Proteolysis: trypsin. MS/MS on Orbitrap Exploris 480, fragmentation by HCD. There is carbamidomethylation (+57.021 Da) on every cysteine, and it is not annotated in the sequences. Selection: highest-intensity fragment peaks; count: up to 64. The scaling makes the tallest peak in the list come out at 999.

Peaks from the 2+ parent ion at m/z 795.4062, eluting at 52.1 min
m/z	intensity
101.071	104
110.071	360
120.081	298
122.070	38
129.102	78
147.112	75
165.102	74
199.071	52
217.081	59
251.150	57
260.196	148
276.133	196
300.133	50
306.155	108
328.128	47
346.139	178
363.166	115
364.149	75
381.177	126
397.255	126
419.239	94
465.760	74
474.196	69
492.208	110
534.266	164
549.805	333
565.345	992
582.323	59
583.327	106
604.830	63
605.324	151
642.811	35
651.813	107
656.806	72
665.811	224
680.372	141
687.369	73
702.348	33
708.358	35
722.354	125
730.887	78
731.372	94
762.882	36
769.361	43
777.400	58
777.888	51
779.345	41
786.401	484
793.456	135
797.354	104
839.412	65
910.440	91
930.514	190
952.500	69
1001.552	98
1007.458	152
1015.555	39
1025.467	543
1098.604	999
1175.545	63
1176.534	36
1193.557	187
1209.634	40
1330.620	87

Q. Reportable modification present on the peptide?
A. No modification to report.

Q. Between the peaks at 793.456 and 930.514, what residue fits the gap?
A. The distance between the peaks is 137.058, which fits the residue mass of histidine (H), 137.059.

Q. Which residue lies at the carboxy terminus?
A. Lysine, i.e. K.

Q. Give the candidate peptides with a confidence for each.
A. ESFQPAHIDPAHLK [99%]

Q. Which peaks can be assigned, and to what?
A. 147.112 [y1], 260.196 [y2], 397.255 [y3], 565.345 [y5], 680.372 [y6], 793.456 [y7], 930.514 [y8], 465.760 [y8++], 1001.552 [y9], 1098.604 [y10], 549.805 [y10++], 687.369 [y12++], 730.887 [y13++], 217.081 [b2], 364.149 [b3], 492.208 [b4], 797.354 [b7], 910.440 [b8], 1025.467 [b9], 1193.557 [b11], 1330.620 [b12], 665.811 [b12++], 722.354 [b13++], 129.102 [y1-H2O], 1209.634 [y11-NH3], 604.830 [y11-H2O++], 605.324 [y11-NH3++], 199.071 [b2-H2O], 346.139 [b3-H2O], 474.196 [b4-H2O], 779.345 [b7-H2O], 1007.458 [b9-H2O], 1175.545 [b11-H2O], 1176.534 [b11-NH3], 656.806 [b12-H2O++], 769.361 [a7], 786.401 [p-H2O++], 251.150 [int(HI)], 276.133 [int(FQ)], 306.155 [int(PAH)], 363.166 [int(SFQ)], 419.239 [int(PAHI)], 534.266 [int(PAHID)], 101.071 [Imm-Q], 110.071 [Imm-H], 120.081 [Imm-F]

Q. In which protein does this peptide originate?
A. Formate-dependent phosphoribosylglycinamide formyltransferase (purT, Q8A9W1, Bacteroides thetaiotaomicron), residues 222 to 235 (not unique: other genes encoding it, 4).

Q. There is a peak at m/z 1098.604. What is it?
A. m/z 1098.604 is assigned as y10, that is, the last 10 residues (PAHIDPAHLK), charge 1+.

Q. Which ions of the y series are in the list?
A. y1, y2, y3, y5, y6, y7, y8, y9, y10, y12 and y13.

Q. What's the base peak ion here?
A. mz=1098.604; ion=y10; description=the last 10 residues (PAHIDPAHLK), charge 1+